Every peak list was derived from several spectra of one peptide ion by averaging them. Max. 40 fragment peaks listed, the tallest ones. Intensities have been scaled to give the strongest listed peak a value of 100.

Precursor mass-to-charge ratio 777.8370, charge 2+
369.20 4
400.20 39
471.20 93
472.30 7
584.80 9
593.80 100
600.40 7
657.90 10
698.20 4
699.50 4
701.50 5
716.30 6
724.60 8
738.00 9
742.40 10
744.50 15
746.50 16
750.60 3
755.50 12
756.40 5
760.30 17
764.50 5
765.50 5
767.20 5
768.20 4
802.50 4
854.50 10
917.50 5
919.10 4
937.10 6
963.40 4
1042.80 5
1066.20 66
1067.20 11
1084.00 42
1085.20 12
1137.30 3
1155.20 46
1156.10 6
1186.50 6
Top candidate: Q[Gln->pyro-Glu]EQPGDDTTEAPQR (near certain, 99%)
Mods: cyclisation to pyroglutamate on Q1
Elemental formula: C62H95N19O28
Theoretical neutral mass: 1553.6594 Da
Explained intensity: 56%
Backbone bonds with an ion: 8 of 13
Species: Rattus norvegicus
Order not shown by the fragments: Q1-E2, P4-D6, P12-R14
Annotated peaks: y11++ = 593.80; y4 = 471.20; b11 = 1155.20; y3 = 400.20; b8 = 854.50; y12++ = 657.90; y11-H2O++ = 584.80; y5 = 600.40; y4 isotope = 472.30; y11 = 1186.50; b11 isotope = 1156.10; y6 = 701.50; y8 = 917.50; y7 = 802.50; b3 = 369.20; b11-H2O = 1137.30

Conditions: The sample was obtained from Rattus norvegicus. The data were collected using CID fragmentation. Fragments were measured at unit resolution, so match them within 0.5 m/z.